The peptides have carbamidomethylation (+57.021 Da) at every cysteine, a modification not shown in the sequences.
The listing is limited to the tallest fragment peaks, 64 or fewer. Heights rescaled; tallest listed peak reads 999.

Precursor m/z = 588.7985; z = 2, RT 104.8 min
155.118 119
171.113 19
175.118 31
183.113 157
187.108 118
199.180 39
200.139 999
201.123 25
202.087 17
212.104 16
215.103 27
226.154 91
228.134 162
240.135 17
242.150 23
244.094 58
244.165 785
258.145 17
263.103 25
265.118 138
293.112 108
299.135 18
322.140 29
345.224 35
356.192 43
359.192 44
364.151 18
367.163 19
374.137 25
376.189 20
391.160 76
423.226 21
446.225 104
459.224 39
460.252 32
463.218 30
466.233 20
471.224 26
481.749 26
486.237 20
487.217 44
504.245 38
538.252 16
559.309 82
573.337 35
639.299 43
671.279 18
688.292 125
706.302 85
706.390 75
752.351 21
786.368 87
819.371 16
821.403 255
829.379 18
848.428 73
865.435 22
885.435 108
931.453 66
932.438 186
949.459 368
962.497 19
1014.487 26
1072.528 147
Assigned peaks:
  244.165 y2 +PK
  359.192 y3 +D
  446.225 y4 +S
  559.309 y5 +L
  821.403 y7 +DF
  949.459 y8 +Q
  228.134 b2 +NI
  356.192 b3 +Q
  471.224 b4 +D
  226.154 y2-H2O
  931.453 y8-H2O
  932.438 y8-NH3
  466.233 y8-H2O(2+)
  200.139 a2
  183.113 LS-H2O internal
  201.123 LS internal
  242.150 IQ internal
  244.094 QD internal
  263.103 DF internal
  376.189 DFL internal
  391.160 QDF internal
  463.218 DFLS internal
  504.245 IQDF internal
What it could be: {"NIQDFLSDPK": "99%"}
PTMs: none | Monoisotopic mass: 1175.5823 Da | Mass error: +0.2 ppm | Share of listed intensity explained: 66% | Cleavages seen: 7 of 9 | Protein match: Uncharacterized protein (aq_199, O66578) | Residues: 72-81 | Organism: Aquifex aeolicus

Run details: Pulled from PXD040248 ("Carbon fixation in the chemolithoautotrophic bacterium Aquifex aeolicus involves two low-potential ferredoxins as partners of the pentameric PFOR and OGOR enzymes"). Origin (species): Aquifex aeolicus. Sample details: strain: VF5; material: cells; medium: SME mineral medium with thiosulfate under H2/CO2; time: late exponential phase; extract: total protein extract (5% SDS), S-Trap digestion. Digestion: trypsin. Run on Q Exactive, fragmented with HCD.